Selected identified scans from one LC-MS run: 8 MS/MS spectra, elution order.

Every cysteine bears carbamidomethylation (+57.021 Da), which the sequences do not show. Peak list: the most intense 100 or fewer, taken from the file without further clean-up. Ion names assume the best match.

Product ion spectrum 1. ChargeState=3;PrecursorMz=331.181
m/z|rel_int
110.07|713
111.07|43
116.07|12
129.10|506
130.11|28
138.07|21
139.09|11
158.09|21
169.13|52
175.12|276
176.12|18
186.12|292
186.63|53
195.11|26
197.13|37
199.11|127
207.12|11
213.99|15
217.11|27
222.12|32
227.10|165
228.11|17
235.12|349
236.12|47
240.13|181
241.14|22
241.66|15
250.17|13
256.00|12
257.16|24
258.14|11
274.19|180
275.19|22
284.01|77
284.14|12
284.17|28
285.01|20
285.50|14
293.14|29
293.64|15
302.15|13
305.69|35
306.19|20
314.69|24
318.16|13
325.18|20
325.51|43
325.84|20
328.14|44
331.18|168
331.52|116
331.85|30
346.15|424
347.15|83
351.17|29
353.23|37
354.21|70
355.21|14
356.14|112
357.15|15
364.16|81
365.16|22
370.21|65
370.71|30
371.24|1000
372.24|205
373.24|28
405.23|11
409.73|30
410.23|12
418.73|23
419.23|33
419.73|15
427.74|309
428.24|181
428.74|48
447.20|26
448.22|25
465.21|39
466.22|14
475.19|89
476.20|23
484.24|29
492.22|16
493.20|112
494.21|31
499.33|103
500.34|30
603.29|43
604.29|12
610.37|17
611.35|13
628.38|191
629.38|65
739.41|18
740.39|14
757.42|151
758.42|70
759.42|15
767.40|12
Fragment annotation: 371.24 (y3) | 110.07 (Imm-H) | 346.15 (b3-H2O) | 235.12 (b2) | 427.74 (y7++) | 186.12 (y3++) | 175.12 (y1) | 372.24 (y3 M+1) | 628.38 (y5) | 240.13 (int. EK-H2O) | 428.24 (y7++ M+1) | 274.19 (y2) | 331.18 (precursor+++) | 227.10 (int. PE) | 757.42 (y6) | 199.11 (int. PE-CO) | 331.52 (precursor+++ M+1) | 493.20 (b4) | 356.14 (int. PEE) | 499.33 (y4) | 475.19 (b4-H2O) | 347.15 (b3-H2O M+1) | 364.16 (b3) | 354.21 (y3-NH3) | 758.42 (y6 M+1) | 370.21 (y6-H2O++) | 629.38 (y5 M+1) | 186.63 (y3++ M+1) | 169.13 (int. PV-CO) | 428.74 (y7++ M+2) | 236.12 (b2 M+1) | 325.51 (precursor-NH3+++) | 603.29 (b5-H2O) | 111.07 (Imm-H M+1) | 465.21 (a4) | 353.23 (y3-H2O) | 197.13 (int. PV) | 305.69 (y5-H2O++) | 419.23 (y7-NH3++) | 494.21 (b4 M+1) | 370.71 (y6-H2O++ M+1) | 500.34 (y4 M+1) | 331.85 (precursor+++ M+2) | 484.24 (int. PEEK) | 351.17 (b6-NH3++) | 373.24 (y3 M+2) | 217.11 (b2-H2O) | 314.69 (y5++) | 257.16 (y2-NH3) | 418.73 (y7-H2O++) | 476.20 (b4-H2O M+1) | 275.19 (y2 M+1) | 365.16 (b3 M+1) | 241.14 (int. EK-H2O M+1) | 158.09 (y1-NH3) | 325.18 (precursor-H2O+++) | 325.84 (precursor-NH3+++ M+1) | 306.19 (y5-H2O++ M+1) | 176.12 (y1 M+1) | 739.41 (y6-H2O) | 610.37 (y5-H2O) | 228.11 (int. PE M+1) | 357.15 (int. PEE M+1) | 759.42 (y6 M+2) | 419.73 (y7-NH3++ M+1) | 241.66 (y4-NH3++) | 285.50 (y7+++) | 355.21 (y3-NH3 M+1) | 740.39 (y6-NH3) | 611.35 (y5-NH3) | 250.17 (y4++) | 302.15 (b5-H2O++) | 604.29 (b5-H2O M+1) | 207.12 (a2) | 258.14 (int. EK)
Best hit: HPEEKPVR
ID confidence: 99%
Other contenders: nothing close
Modifications: none; Calculated monoisotopic mass: 990.5247 Da; Intensity explained: 87%; Neutral mass: 990.521 Da

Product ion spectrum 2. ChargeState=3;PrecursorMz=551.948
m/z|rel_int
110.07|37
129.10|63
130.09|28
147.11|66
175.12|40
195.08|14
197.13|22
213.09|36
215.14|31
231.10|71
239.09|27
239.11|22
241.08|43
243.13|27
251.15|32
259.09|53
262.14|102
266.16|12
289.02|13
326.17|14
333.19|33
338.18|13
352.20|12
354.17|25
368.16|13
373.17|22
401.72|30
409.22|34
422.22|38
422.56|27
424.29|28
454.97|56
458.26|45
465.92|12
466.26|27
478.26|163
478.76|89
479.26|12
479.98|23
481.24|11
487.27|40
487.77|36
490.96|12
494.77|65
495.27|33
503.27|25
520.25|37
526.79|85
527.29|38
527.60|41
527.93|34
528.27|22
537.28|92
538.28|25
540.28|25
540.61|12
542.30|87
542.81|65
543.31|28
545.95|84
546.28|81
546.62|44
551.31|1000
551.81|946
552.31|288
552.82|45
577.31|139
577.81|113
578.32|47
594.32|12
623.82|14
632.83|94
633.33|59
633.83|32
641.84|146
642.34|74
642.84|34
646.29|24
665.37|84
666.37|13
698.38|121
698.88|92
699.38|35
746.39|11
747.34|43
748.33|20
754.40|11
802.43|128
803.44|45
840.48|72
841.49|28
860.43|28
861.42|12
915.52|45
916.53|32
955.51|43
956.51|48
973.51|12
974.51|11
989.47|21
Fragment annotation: 641.84 (y10++) | 577.31 (y9++) | 802.43 (y6) | 698.38 (y11++) | 577.81 (y9++ M+1) | 632.83 (y10-H2O++) | 698.88 (y11++ M+1) | 537.28 (y4) | 526.79 (y8++) | 545.95 (precursor-H2O+++) | 665.37 (y5) | 546.28 (precursor-H2O+++ M+1) | 642.34 (y10++ M+1) | 231.10 (a2) | 633.33 (y10-H2O++ M+1) | 259.09 (b2) | 578.32 (y9++ M+2) | 458.26 (y7++) | 803.44 (y6 M+1) | 915.52 (y7) | 546.62 (precursor-H2O+++ M+2) | 241.08 (b2-H2O) | 175.12 (y1) | 527.29 (y8++ M+1) | 520.25 (y4-NH3) | 110.07 (Imm-H) | 699.38 (y11++ M+2) | 409.22 (y3) | 642.84 (y10++ M+2) | 333.19 (y5++) | 251.15 (int. HL) | 916.53 (y7 M+1) | 633.83 (y10-H2O++ M+2) | 215.14 (int. EI-CO) | 401.72 (y6++) | 243.13 (int. EI) | 354.17 (b3-H2O) | 538.28 (y4 M+1) | 239.11 (int. TH) | 989.47 (b8) | 666.37 (y5 M+1) | 368.16 (int. ETH) | 338.18 (y2) | 352.20 (int. THL) | 266.16 (int. HK) | 465.92 (y11+++) | 481.24 (int. IETH)
Best hit: EEIETHLHKQAYR
ID confidence: 99%
Other contenders: nothing close
Modifications: none; Calculated monoisotopic mass: 1652.8271 Da; Intensity explained: 38%; Neutral mass: 1652.822 Da

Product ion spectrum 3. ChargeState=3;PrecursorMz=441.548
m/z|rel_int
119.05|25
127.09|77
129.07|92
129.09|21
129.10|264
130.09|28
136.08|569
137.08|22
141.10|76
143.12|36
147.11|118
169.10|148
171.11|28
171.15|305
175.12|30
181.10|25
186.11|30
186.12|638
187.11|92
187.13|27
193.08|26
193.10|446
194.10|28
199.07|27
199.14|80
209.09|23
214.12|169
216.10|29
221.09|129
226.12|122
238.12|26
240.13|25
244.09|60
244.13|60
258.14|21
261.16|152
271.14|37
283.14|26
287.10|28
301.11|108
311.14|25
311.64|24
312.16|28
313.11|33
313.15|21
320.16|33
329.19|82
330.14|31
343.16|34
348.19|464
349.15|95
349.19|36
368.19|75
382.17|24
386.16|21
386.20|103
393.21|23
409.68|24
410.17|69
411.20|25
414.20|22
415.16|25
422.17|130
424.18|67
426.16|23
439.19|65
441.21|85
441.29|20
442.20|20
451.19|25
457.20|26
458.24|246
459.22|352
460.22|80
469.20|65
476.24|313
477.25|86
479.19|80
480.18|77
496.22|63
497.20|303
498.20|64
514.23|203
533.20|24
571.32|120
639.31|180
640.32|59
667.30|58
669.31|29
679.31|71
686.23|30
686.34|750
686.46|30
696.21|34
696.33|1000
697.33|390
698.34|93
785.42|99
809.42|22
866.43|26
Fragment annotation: 696.33 (y6) | 186.12 (a2) | 136.08 (Imm-Y) | 348.19 (y3) | 193.10 (int. GY-CO) | 697.33 (y6 M+1) | 459.22 (y4-NH3) | 476.24 (y4) | 497.20 (b6-NH3) | 129.10 (y1-H2O) | 458.24 (y4-H2O) | 514.23 (b6) | 639.31 (y5) | 214.12 (b2) | 261.16 (y2) | 221.09 (int. GY) | 147.11 (y1) | 301.11 (int. GAN[Deamidated]G) | 349.15 (int. GYQ) | 698.34 (y6 M+2) | 129.07 (int. GA) | 477.25 (y4 M+1) | 460.22 (y4-NH3 M+1) | 439.19 (b5-H2O) | 498.20 (b6-NH3 M+1) | 496.22 (b6-H2O) | 244.09 (int. GAN[Deamidated]) | 244.13 (y2-NH3) | 667.30 (b8-NH3) | 271.14 (b3) | 143.12 (int. GI-CO) | 349.19 (y3 M+1) | 343.16 (int. VGAN[Deamidated]) | 320.16 (y5++) | 330.14 (int. QSN) | 216.10 (int. QS) | 130.09 (y1-NH3) | 194.10 (int. GY-CO M+1) | 171.11 (int. GI) | 187.13 (a2 M+1) | 866.43 (y8) | 457.20 (b5) | 311.64 (y5-NH3++) | 809.42 (y7) | 137.08 (Imm-Y M+1)
Best hit: NVGAN[Deamidated]GIGYQSNK
ID confidence: 98%
Other contenders: nothing close
Modifications: deamidation on N5; Calculated monoisotopic mass: 1321.6262 Da; Intensity explained: 67%; Neutral mass: 1321.622 Da

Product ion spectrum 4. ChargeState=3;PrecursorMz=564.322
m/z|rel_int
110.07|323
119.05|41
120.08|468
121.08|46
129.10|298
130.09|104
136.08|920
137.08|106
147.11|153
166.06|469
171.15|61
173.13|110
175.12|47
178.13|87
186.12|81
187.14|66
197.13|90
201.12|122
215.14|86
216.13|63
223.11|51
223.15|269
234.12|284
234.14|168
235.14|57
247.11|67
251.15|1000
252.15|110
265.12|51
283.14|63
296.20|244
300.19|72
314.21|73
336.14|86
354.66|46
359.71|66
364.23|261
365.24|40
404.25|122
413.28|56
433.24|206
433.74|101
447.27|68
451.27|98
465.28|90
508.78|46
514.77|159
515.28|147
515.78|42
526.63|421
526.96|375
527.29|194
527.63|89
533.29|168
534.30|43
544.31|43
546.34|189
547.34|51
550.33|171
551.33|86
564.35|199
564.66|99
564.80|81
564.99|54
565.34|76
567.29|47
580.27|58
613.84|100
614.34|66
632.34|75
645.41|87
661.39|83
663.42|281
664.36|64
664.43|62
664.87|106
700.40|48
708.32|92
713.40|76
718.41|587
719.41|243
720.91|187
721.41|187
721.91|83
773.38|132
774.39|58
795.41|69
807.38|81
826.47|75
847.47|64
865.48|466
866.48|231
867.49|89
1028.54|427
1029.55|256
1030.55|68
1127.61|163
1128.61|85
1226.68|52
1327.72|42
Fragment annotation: 251.15 (b2) | 136.08 (Imm-Y) | 718.41 (y7) | 120.08 (Imm-F) | 865.48 (y8) | 1028.54 (y9) | 526.63 (y14+++) | 526.96 (y14+++ M+1) | 110.07 (Imm-H) | 129.10 (y1-H2O) | 663.42 (b6) | 223.15 (a2) | 364.23 (b3) | 1029.55 (y9 M+1) | 296.20 (int. LTV-H2O) | 719.41 (y7 M+1) | 866.48 (y8 M+1) | 433.24 (y8++) | 527.29 (y14+++ M+2) | 546.34 (b5-H2O) | 720.91 (y13++) | 721.41 (y13++ M+1) | 234.14 (y2) | 533.29 (y5) | 1127.61 (y10) | 514.77 (y9++) | 147.11 (y1) | 515.28 (y9++ M+1) | 201.12 (int. TV) | 404.25 (y4) | 173.13 (int. TV-CO) | 252.15 (b2 M+1) | 137.08 (Imm-Y M+1) | 130.09 (y1-NH3) | 433.74 (y8++ M+1) | 613.84 (y11++) | 451.27 (int. HLTV) | 465.28 (b4) | 197.13 (int. LT-H2O) | 527.63 (y14+++ M+3) | 867.49 (y8 M+2) | 645.41 (b6-H2O) | 215.14 (int. LT) | 1128.61 (y10 M+1) | 661.39 (y6) | 721.91 (y13++ M+2) | 186.12 (int. GK) | 826.47 (b7) | 314.21 (int. LTV) | 300.19 (int. TVV) | 1030.55 (y9 M+2) | 447.27 (b4-H2O) | 359.71 (y7++) | 187.14 (int. LT-CO) | 614.34 (y11++ M+1) | 847.47 (y8-H2O) | 664.36 (y12++) | 216.13 (y2-H2O) | 413.28 (int. LTVV) | 1226.68 (y11) | 547.34 (b5-H2O M+1) | 700.40 (y7-H2O) | 121.08 (Imm-F M+1) | 534.30 (y5 M+1) | 515.78 (y9++ M+2) | 1327.72 (y12) | 365.24 (b3 M+1)
Best hit: IHLTVVYFGKEGLSK
ID confidence: 99%
Other contenders: nothing close
Modifications: none; Calculated monoisotopic mass: 1689.9454 Da; Intensity explained: 79%; Neutral mass: 1689.944 Da

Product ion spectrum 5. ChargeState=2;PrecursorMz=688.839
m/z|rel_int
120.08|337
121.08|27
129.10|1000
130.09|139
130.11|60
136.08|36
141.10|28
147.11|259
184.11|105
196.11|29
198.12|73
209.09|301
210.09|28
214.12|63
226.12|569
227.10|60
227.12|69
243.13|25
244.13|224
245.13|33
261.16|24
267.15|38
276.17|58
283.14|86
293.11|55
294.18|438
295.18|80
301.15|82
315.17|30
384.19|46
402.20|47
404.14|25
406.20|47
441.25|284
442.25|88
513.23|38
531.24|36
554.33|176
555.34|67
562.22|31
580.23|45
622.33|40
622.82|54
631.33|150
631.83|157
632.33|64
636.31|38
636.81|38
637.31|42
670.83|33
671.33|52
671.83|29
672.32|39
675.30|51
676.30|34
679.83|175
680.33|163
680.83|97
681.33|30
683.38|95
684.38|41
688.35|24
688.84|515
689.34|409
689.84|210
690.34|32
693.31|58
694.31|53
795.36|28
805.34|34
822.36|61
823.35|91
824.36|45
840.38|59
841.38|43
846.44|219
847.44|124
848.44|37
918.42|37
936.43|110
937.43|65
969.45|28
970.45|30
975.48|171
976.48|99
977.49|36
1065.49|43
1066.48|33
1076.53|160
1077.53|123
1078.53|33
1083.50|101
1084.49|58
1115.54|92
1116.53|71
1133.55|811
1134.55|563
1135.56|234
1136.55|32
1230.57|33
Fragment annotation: 129.10 (y1-H2O) | 1133.55 (y9) | 226.12 (b2-H2O) | 1134.55 (y9 M+1) | 688.84 (precursor++) | 294.18 (y2) | 689.34 (precursor++ M+1) | 120.08 (Imm-F) | 441.25 (y3) | 147.11 (y1) | 1135.56 (y9 M+2) | 244.13 (b2) | 846.44 (y6) | 689.84 (precursor++ M+2) | 554.33 (y4) | 679.83 (precursor-H2O++) | 975.48 (y7) | 680.33 (precursor-H2O++ M+1) | 1076.53 (y8) | 631.83 (y10++ M+1) | 631.33 (y10++) | 130.09 (y1-NH3) | 847.44 (y6 M+1) | 1077.53 (y8 M+1) | 936.43 (b8) | 1083.50 (b9) | 976.48 (y7 M+1) | 680.83 (precursor-H2O++ M+2) | 683.38 (y5) | 1115.54 (y9-H2O) | 823.35 (b7) | 442.25 (y3 M+1) | 283.14 (b3-H2O) | 301.15 (b3) | 295.18 (y2 M+1) | 1116.53 (y9-NH3) | 227.12 (b2-H2O M+1) | 555.34 (y4 M+1) | 937.43 (b8 M+1) | 632.33 (y10++ M+2) | 227.10 (b2-NH3) | 130.11 (y1-H2O M+1) | 276.17 (y2-H2O) | 293.11 (int. Q[Deamidated]Y) | 622.82 (y10-NH3++) | 402.20 (b4) | 406.20 (int. YEL) | 384.19 (b4-H2O) | 824.36 (b7 M+1) | 1065.49 (b9-H2O) | 684.38 (y5 M+1) | 622.33 (y10-H2O++) | 513.23 (b5-H2O) | 848.44 (y6 M+2) | 918.42 (b8-H2O) | 136.08 (Imm-Y) | 977.49 (y7 M+2) | 531.24 (b5) | 1078.53 (y8 M+2) | 245.13 (b2 M+1) | 1230.57 (b10) | 690.34 (precursor++ M+3) | 1136.55 (y9 M+3) | 681.33 (precursor-H2O++ M+3) | 121.08 (Imm-F M+1) | 243.13 (int. EL) | 261.16 (int. LF)
Best hit: DKGTQ[Deamidated]YELFFK
ID confidence: 99%
Other contenders: nothing close
Modifications: deamidation on Q5; Calculated monoisotopic mass: 1375.6660 Da; Intensity explained: 86%; Neutral mass: 1375.663 Da

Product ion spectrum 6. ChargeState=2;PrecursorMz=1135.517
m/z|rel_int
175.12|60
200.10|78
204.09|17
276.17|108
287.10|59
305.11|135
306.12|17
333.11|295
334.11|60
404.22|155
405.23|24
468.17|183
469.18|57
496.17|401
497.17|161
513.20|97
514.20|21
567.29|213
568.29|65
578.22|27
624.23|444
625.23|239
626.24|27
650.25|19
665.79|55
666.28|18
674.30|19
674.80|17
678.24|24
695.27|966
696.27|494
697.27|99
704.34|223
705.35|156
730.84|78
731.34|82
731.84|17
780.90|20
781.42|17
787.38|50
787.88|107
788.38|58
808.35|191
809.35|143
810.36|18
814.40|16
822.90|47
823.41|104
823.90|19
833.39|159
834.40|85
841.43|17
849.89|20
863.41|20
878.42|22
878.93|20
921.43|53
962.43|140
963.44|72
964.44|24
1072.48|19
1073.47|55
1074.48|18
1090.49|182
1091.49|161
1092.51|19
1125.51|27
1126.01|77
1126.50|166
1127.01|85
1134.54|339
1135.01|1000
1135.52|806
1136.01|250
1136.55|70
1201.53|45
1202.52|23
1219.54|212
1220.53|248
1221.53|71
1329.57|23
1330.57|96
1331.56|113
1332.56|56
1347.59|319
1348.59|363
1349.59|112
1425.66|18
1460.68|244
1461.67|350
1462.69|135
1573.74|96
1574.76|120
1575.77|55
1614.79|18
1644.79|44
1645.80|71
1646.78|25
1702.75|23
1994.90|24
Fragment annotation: 1135.52 (precursor++) | 1348.59 (y10 M+1) | 1347.59 (y10) | 1136.01 (precursor++ M+1) | 1220.53 (y9 M+1) | 1460.68 (y11) | 704.34 (y5) | 567.29 (y4) | 1219.54 (y9) | 1090.49 (y8) | 1126.50 (precursor-H2O++) | 1091.49 (y8 M+1) | 833.39 (y6) | 705.35 (y5 M+1) | 404.22 (y3) | 962.43 (y7) | 1349.59 (y10 M+2) | 276.17 (y2) | 1330.57 (y10-NH3) | 1573.74 (y12) | 834.40 (y6 M+1) | 1127.01 (precursor-H2O++ M+1) | 731.34 (y11++ M+1) | 730.84 (y11++) | 963.44 (y7 M+1) | 1645.80 (y13 M+1) | 1221.53 (y9 M+2) | 568.29 (y4 M+1) | 175.12 (y1) | 1073.47 (y8-NH3) | 665.79 (y10-NH3++) | 787.38 (y12++) | 822.90 (y13++) | 1201.53 (y9-H2O) | 1644.79 (y13) | 964.44 (y7 M+2) | 405.23 (y3 M+1) | 1994.90 (b15) | 1329.57 (y10-H2O) | 878.42 (y14-NH3++) | 878.93 (y14-NH3++ M+1) | 674.30 (y10++) | 1072.48 (y8-H2O) | 1074.48 (y8-NH3 M+1) | 666.28 (y10-NH3++ M+1) | 674.80 (y10++ M+1)
Best hit: [Acetyl]-EYYQALLQEQEEHYQTR
ID confidence: 99%
Other contenders: nothing close
Modifications: acetylation on the N-terminus; Calculated monoisotopic mass: 2269.0287 Da; Intensity explained: 44%; Neutral mass: 2269.019 Da

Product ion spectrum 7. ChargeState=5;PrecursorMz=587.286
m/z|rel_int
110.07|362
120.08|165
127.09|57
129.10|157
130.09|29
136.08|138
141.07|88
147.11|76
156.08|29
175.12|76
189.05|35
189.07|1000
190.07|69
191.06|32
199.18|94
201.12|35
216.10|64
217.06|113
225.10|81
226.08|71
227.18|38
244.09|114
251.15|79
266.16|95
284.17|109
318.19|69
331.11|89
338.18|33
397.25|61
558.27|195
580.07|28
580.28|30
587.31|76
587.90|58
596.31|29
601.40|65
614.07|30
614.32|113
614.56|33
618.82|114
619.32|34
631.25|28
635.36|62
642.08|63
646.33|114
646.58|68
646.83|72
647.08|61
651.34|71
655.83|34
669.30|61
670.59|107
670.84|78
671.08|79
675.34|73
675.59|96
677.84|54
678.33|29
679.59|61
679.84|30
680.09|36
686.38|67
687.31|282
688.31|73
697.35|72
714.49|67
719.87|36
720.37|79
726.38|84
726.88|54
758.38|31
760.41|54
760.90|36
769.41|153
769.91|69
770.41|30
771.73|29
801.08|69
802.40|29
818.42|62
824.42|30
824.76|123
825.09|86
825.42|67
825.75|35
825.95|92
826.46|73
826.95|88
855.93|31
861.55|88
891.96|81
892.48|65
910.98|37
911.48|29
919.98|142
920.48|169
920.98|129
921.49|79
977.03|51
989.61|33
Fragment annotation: 110.07 (Imm-H) | 920.48 (y15++ M+1) | 120.08 (Imm-F) | 129.10 (y1-H2O) | 769.41 (y12++) | 919.98 (y15++) | 920.98 (y15++ M+2) | 284.17 (y2) | 266.16 (y2-H2O) | 825.95 (y13++) | 921.49 (y15++ M+3) | 147.11 (y1) | 826.46 (y13++ M+1) | 318.19 (y5++) | 769.91 (y12++ M+1) | 635.36 (y5) | 397.25 (y3) | 760.41 (y12-H2O++) | 910.98 (y15-H2O++) | 719.87 (y11++) | 760.90 (y12-H2O++ M+1) | 338.18 (int. SHL) | 824.42 (y21+++) | 770.41 (y12++ M+2) | 911.48 (y15-H2O++ M+1) | 771.73 (y19+++) | 130.09 (y1-NH3)
Best hit: AM[Oxidation]NEASHSHLGMLVFREEIETHLHK
ID confidence: 85%
Other contenders: something unlisted, 15%
Modifications: oxidation on M2; Calculated monoisotopic mass: 2931.4120 Da; Intensity explained: 28%; Neutral mass: 2931.394 Da

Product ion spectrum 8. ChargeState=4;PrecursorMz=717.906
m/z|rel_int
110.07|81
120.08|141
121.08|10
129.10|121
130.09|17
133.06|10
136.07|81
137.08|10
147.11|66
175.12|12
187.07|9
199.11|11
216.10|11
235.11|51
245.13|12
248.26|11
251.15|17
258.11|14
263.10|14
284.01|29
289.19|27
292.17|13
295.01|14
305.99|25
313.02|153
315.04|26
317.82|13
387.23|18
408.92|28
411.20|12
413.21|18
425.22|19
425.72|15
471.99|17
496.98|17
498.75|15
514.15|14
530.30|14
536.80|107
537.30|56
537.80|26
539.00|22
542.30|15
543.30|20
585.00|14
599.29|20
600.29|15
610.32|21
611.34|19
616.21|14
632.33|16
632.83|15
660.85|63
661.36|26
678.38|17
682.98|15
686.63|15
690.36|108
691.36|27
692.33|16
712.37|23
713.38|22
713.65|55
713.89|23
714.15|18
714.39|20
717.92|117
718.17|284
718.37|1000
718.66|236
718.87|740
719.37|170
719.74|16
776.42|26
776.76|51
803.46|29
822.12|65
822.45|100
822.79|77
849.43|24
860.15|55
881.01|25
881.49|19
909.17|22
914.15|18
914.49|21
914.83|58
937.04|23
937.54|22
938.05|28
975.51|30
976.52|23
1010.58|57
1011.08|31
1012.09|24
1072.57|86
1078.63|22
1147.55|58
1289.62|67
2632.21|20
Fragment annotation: 120.08 (Imm-F) | 129.10 (y1-H2O) | 822.45 (y21+++ M+1) | 136.07 (Imm-Y) | 110.07 (Imm-H) | 822.79 (y21+++ M+2) | 147.11 (y1) | 822.12 (y21+++) | 914.83 (y23+++ M+2) | 1010.58 (b18++) | 713.65 (precursor-NH3++++) | 776.76 (y20+++ M+1) | 1011.08 (b18++ M+1) | 803.46 (b14++) | 938.05 (b17++ M+2) | 776.42 (y20+++) | 849.43 (y6) | 937.04 (b17++) | 712.37 (y5) | 937.54 (b17++ M+1) | 914.49 (y23+++ M+1) | 599.29 (y4) | 425.22 (y6++) | 387.23 (b3-H2O) | 914.15 (y23+++) | 413.21 (y3) | 130.09 (y1-NH3) | 632.33 (y10++) | 719.74 (b19+++) | 632.83 (y10++ M+1) | 425.72 (y6++ M+1) | 498.75 (y7++) | 542.30 (b4) | 292.17 (b2) | 137.08 (Imm-Y M+1) | 121.08 (Imm-F M+1)
Best hit: KYLHGDLIVIRTPVPGLFHLWHEK
ID confidence: 90%
Other contenders: nothing close
Modifications: none; Calculated monoisotopic mass: 2867.5963 Da; Intensity explained: 25%; Neutral mass: 2867.595 Da

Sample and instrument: Sample organism: Homo sapiens. The proteins had been digested by trypsin. The data were collected using HCD fragmentation.